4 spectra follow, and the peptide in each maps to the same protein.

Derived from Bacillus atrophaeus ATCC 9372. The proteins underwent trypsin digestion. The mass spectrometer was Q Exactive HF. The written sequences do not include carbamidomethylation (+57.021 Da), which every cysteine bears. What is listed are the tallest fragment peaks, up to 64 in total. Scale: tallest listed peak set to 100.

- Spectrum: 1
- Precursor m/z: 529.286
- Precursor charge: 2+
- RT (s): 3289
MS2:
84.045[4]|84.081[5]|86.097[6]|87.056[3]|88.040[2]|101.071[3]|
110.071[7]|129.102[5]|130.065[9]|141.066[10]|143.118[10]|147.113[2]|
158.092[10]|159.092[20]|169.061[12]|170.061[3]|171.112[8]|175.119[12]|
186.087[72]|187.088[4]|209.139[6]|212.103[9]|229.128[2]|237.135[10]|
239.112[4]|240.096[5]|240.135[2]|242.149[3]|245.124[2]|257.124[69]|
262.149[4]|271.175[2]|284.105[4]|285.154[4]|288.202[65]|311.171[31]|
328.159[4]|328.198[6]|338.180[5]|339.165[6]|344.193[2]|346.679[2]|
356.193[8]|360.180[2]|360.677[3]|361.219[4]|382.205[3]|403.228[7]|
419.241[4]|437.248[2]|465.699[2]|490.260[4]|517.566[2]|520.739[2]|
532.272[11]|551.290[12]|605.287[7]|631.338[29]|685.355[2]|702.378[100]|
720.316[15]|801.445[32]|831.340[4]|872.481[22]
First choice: ANAVAVEDLR
Probability: 0.99
Identified fragments: y1 (175.119); y2 (288.202); y3 (403.228); y4 (532.272); y5 (631.338); y6 (702.378); y7 (801.445); y8 (872.481); b2 (186.087); b3 (257.124); b4 (356.193); y2-NH3 (271.175); y6-NH3 (685.355); b2-NH3 (169.061); b3-H2O (239.112); b3-NH3 (240.096); b4-H2O (338.180); b4-NH3 (339.165); a2 (158.092); a3 (229.128); a4 (328.198); internal AV-CO (143.118); internal AV (171.112); internal AVA (242.149); internal NAV (285.154); immonium E-H2O (84.045); immonium L/I (86.097); immonium N (87.056); immonium D (88.040)
Likely also present: HVTVNWQDDEVSR [z=3] - b2 (237.135); y2 (262.149); y3 (361.219); b4 (437.248); y4 (490.260); b5 (551.290); y5 (605.287); y6 (720.316)

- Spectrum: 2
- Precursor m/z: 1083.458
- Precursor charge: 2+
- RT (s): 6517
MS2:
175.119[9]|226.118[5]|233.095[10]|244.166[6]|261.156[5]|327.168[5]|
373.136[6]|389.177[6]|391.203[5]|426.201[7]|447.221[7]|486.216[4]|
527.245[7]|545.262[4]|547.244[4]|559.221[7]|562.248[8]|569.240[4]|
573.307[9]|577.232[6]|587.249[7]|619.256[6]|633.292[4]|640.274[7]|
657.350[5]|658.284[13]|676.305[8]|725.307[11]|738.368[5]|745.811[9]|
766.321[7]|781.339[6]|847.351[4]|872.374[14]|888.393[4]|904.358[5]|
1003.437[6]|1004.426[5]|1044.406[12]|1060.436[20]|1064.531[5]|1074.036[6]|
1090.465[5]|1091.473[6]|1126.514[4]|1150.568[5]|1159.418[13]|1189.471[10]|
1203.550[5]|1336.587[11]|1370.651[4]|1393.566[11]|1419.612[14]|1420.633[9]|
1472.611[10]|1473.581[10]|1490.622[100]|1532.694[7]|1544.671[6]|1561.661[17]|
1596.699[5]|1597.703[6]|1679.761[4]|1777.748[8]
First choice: GVMTSEAPGFEGMFYDDANK
Probability: 0.99
Identified fragments: y2 (261.156); y4 (447.221); y5 (562.248); y6 (725.307); y7 (872.374); y8 (1003.437); y9 (1060.436); y10 (1189.471); y12 (1393.566); y13 (1490.622); y13++ (745.811); y14 (1561.661); y14++ (781.339); y16 (1777.748); b7 (676.305); y13-H2O (1472.611); y13-NH3 (1473.581); b6-H2O (587.249); b7-H2O (658.284); internal APG (226.118); internal MT (233.095); internal PGFEGM (619.256)

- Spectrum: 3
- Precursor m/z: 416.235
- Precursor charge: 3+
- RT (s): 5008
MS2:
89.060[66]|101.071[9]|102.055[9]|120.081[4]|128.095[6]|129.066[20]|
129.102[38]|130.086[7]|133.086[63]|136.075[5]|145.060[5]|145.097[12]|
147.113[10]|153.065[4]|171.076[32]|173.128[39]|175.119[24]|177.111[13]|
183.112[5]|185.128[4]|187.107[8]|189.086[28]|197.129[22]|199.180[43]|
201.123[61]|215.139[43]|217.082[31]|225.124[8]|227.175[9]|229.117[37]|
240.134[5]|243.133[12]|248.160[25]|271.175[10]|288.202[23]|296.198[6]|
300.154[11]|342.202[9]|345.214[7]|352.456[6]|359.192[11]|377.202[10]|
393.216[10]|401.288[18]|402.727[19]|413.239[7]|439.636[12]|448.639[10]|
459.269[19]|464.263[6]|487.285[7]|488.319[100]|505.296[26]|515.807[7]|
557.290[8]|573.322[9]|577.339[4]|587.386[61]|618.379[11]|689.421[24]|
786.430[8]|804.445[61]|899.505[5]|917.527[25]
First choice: TDLLDAIKETK
Probability: 0.99
Identified fragments: y1 (147.113); y2 (248.160); y3 (377.202); y4 (505.296); y5 (618.379); y6 (689.421); y6++ (345.214); y7 (804.445); y7++ (402.727); y8 (917.527); y8++ (459.269); y9++ (515.807); y10++ (573.322); b2 (217.082); y1-H2O (129.102); y1-NH3 (130.086); y3-H2O (359.192); y4-H2O (487.285); y7-H2O (786.430); a2 (189.086); internal LDA (300.154); internal LLDA (413.239); immonium E (102.055)
Likely also present: ELVSLLR [z=2] - y1 (175.119); b2 (243.133); y2 (288.202); b3 (342.202); y3 (401.288); y4 (488.319); y5 (587.386)

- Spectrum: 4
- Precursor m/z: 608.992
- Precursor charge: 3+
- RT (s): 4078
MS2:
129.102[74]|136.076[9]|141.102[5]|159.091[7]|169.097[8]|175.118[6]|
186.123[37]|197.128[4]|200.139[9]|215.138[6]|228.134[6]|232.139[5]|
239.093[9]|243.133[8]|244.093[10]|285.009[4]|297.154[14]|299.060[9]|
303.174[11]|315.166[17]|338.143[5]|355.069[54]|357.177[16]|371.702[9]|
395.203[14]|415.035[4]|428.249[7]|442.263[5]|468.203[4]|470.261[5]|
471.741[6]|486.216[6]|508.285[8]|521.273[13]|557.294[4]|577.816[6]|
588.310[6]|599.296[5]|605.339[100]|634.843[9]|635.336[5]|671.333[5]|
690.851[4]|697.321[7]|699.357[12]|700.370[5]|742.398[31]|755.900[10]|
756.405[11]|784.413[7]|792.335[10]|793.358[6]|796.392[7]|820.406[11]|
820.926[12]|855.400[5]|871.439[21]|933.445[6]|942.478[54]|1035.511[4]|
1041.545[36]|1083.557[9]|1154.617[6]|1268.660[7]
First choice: GKELENIVAEHPLYGR
Probability: 0.99
Identified fragments: y1 (175.118); y2 (232.139); y3 (395.203); y4 (508.285); y5 (605.339); y5++ (303.174); y6 (742.398); y6++ (371.702); y7 (871.439); y8 (942.478); y8++ (471.741); y9 (1041.545); y9++ (521.273); y10 (1154.617); y10++ (577.816); y11 (1268.660); y11++ (634.843); y12++ (699.357); y13++ (755.900); b2 (186.123); b3 (315.166); b4 (428.249); b5 (557.294); b6 (671.333); b7 (784.413); b10 (1083.557); y5-NH3 (588.310); y12-NH3++ (690.851); b2-NH3 (169.097); b3-H2O (297.154); internal NI-CO (200.139); internal EL-CO (215.138); internal NI (228.134); internal EL (243.133); internal EN (244.093); internal AEH (338.143); internal LEN (357.177); internal LENI (470.261); internal ELEN (486.216); immonium Y (136.076); y13++ isotope (756.405)

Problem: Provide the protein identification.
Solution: Isoleucine--tRNA ligase (ileS, A0ABM5LW45).

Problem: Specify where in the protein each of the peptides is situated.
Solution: GKELENIVAEHPLYGR (289-304), GVMTSEAPGFEGMFYDDANK (352-371), TDLLDAIKETK (420-430), ANAVAVEDLR (665-674).

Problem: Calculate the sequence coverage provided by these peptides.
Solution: 57 of the 920 residues, or 6%.